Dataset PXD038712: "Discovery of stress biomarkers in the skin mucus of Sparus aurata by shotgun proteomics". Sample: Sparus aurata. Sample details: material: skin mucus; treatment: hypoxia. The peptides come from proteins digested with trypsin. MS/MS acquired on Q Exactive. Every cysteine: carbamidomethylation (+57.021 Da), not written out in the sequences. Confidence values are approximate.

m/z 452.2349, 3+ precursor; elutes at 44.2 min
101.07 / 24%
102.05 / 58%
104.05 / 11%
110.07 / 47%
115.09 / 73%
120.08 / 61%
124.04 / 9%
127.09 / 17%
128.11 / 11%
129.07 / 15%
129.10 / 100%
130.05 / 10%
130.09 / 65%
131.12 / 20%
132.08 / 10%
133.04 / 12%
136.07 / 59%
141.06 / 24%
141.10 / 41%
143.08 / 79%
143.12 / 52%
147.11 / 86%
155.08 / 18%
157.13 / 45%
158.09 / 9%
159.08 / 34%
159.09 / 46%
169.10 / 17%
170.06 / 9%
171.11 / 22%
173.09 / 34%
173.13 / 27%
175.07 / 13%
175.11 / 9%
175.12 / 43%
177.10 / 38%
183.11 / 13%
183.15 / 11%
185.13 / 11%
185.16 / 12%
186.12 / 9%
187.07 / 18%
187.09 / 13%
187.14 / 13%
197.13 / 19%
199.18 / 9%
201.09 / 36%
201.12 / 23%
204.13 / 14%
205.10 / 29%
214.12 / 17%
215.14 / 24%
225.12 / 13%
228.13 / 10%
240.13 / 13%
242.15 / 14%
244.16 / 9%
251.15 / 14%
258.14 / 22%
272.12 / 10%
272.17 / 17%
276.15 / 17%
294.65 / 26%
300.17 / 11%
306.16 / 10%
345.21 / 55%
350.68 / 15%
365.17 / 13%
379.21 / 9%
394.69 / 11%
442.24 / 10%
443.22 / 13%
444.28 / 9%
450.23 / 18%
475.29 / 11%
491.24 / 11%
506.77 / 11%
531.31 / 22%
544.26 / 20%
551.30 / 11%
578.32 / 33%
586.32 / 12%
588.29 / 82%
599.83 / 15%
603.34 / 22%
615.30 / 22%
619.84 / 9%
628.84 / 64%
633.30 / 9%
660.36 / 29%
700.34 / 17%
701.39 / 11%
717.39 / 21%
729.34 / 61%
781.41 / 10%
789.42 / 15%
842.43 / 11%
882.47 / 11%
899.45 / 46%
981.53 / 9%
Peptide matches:
- AAAEIGINATHMR (99%)
Modified residues: none | Calculated monoisotopic mass: 1353.6823 Da | Precursor error: +0.4 ppm | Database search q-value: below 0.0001 | From protein: C-1-tetrahydrofolate synthase, cytoplasmic (MTHFD1, A0A671XDP8) | Location: 58-70 | Taxon: Sparus aurata | Precursor neutral mass: 1353.683 Da
Identified fragments:
ion	m/z
y1	175.12
y2	306.16
y3	443.22
y4	544.26
y5	615.30
y6	729.34
y6^2	365.17
y7	842.43
y8	899.45
y8^2	450.23
y9^2	506.77
b2	143.08
b3	214.12
y1-17	158.09
a2	115.09
a3	186.12
internal AAE	272.12
E immonium	102.05
M immonium	104.05
H immonium	110.07